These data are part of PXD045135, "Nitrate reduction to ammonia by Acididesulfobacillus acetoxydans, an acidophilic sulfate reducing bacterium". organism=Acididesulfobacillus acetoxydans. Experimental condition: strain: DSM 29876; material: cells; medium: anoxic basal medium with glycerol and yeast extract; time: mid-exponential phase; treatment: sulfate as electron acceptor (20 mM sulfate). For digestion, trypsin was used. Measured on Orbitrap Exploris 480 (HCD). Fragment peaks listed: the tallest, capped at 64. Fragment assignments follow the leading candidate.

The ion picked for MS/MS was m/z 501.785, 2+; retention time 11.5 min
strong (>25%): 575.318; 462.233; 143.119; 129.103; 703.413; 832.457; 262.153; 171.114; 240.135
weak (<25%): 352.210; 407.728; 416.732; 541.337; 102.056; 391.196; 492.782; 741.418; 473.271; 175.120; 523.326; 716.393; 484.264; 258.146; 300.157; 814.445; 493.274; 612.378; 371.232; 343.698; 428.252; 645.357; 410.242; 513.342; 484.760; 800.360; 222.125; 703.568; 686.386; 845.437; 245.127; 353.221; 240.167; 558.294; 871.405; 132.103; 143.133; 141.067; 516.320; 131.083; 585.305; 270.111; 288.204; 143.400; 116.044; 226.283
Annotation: 175.120 = y(1)+, 262.153 = y(2)+, 391.196 = y(3)+, 462.233 = y(4)+, 575.318 = y(5)+, 703.413 = y(6)+, 352.210 = y(6)++, 832.457 = y(7)+, 416.732 = y(7)++, 473.271 = y(8)++, 171.114 = b(2)+, 300.157 = b(3)+, 428.252 = b(4)+, 541.337 = b(5)+, 612.378 = b(6)+, 741.418 = b(7)+, 245.127 = y(2)-NH3+, 558.294 = y(5)-NH3+, 686.386 = y(6)-NH3+, 343.698 = y(6)-NH3++, 814.445 = y(7)-H2O+, 407.728 = y(7)-H2O++, 410.242 = b(4)-H2O+, 523.326 = b(5)-H2O+, 143.119 = a(2)+, 513.342 = a(5)+, 492.782 = p-H2O++, 493.274 = p-NH3++, 240.135 = internal EK-H2O, 258.146 = internal EK, 353.221 = internal LEK-H2O, 371.232 = internal LEK, 102.056 = imm(E)
Candidate: GLEKLAESR (confidence 0.99)
PTMs: none
Bonds covered: 8 of 8
Species: Acididesulfobacillus acetoxydans
Neutral mass: 1001.555 Da
Likely also present: GTEAEEVIR [z=2] - 288.204 = y(2)+, 516.320 = y(4)+, 645.357 = y(5)+, 716.393 = y(6)+, 845.437 = y(7)+